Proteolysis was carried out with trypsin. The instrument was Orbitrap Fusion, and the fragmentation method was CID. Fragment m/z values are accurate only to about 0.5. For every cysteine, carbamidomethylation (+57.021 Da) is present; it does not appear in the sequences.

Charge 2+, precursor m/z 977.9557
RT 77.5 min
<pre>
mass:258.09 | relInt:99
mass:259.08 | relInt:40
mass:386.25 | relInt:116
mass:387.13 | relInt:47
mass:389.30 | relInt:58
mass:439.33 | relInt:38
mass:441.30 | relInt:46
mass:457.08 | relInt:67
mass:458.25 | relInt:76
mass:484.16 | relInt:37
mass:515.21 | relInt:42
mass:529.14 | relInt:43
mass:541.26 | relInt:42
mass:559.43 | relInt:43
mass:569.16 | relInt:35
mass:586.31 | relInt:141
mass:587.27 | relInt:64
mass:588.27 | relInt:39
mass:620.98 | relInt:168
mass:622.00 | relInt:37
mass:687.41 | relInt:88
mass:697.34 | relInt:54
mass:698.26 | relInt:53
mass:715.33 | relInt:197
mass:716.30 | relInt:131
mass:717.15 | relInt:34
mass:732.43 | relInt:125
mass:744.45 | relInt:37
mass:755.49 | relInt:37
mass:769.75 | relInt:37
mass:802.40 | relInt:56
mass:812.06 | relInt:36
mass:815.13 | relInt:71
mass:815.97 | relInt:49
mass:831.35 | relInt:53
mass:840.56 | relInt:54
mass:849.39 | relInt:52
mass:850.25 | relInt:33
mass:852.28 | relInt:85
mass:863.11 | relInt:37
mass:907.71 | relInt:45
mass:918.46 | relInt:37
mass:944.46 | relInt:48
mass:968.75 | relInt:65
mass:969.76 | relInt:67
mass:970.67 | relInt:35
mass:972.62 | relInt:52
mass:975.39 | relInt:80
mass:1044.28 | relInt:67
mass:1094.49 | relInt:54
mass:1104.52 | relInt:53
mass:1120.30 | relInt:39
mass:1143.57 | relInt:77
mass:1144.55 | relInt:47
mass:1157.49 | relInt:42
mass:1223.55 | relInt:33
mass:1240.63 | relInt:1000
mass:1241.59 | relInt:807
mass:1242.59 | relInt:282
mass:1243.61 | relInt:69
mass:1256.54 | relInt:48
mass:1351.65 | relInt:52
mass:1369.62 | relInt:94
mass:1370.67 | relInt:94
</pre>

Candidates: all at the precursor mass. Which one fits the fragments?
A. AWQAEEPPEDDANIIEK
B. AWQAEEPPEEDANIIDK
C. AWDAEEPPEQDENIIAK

Candidate A, AWQAEEPPEDDANIIEK. Count the b and y ions that match: 14 for A, 11 for B and 4 for C.

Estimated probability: 0.99
Fragment ions: 1240.63 [y11], 1241.59 [y11 isotope], 715.33 [b6], 620.98 [y11++], 586.31 [b5], 386.25 [b3], 258.09 [b2], 1370.67 [y12 isotope], 1369.62 [y12], 687.41 [y6], 1143.57 [y10], 587.27 [b5 isotope], 389.30 [y3], 802.40 [y7], 697.34 [b6-H2O], 1351.65 [y12-H2O], 849.39 [y15++], 1144.55 [y10 isotope], 439.33 [b4-H2O], 569.16 [b5-NH3], 1223.55 [y11-NH3]